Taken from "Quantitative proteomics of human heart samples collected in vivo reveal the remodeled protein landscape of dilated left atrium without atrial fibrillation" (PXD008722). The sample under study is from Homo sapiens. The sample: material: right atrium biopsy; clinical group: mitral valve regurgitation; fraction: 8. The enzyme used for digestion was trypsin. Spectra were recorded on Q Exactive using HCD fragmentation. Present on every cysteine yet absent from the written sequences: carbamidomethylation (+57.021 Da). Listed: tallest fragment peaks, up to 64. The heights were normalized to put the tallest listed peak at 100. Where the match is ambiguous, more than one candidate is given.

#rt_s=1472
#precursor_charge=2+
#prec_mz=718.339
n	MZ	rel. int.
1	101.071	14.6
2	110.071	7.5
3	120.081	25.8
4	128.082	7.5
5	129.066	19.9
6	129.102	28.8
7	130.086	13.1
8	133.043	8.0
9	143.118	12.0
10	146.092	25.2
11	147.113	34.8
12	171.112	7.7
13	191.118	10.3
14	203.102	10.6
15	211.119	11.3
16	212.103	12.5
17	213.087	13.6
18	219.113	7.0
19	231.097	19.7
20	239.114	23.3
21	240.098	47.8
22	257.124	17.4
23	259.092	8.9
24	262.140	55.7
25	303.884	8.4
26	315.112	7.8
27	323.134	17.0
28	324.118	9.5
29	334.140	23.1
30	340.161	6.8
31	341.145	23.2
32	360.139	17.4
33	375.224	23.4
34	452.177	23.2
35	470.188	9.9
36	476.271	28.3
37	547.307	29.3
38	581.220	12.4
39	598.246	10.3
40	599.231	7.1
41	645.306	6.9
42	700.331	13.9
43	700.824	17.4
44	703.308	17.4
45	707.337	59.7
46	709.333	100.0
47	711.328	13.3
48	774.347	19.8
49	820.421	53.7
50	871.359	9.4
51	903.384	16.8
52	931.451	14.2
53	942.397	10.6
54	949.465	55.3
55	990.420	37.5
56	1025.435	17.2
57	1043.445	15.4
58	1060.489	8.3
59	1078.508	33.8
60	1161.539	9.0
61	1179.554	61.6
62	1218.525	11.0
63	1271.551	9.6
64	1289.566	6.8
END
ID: QQTEELCATIDK (0.99)
PTMs: only the fixed ones; Chemical formula: C58H98N16O24S; Theoretical neutral mass: 1434.6661 Da; Cleavages seen: 10 of 11; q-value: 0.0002; Organism: Homo sapiens
Peak annotations: {"a1": 101.071, "y1-H2O": 129.102, "y1-NH3": 130.086, "C(cam) immonium": 133.043, "y1": 147.113, "int. TE-CO": 203.102, "int. TE-H2O": 213.087, "int. TE": 231.097, "b2-H2O": 239.114, "b2-NH3": 240.098, "b2": 257.124, "int. EE": 259.092, "y2": 262.140, "b3-H2O": 340.161, "b3-NH3": 341.145, "int. TEE": 360.139, "y3": 375.224, "b4-NH3": 470.188, "y4": 476.271, "y5": 547.307, "b5-H2O": 598.246, "b5-NH3": 599.231, "y11-H2O^2": 645.306, "y6": 707.337, "precursor-H2O^2": 709.333, "b6-H2O": 711.328, "y7": 820.421, "b7-H2O": 871.359, "y8-H2O": 931.451, "b8-H2O": 942.397, "y8": 949.465, "b9-H2O": 1043.445, "y9-H2O": 1060.489, "y9": 1078.508, "y10-H2O": 1161.539, "y10": 1179.554, "b11-H2O": 1271.551, "b11": 1289.566}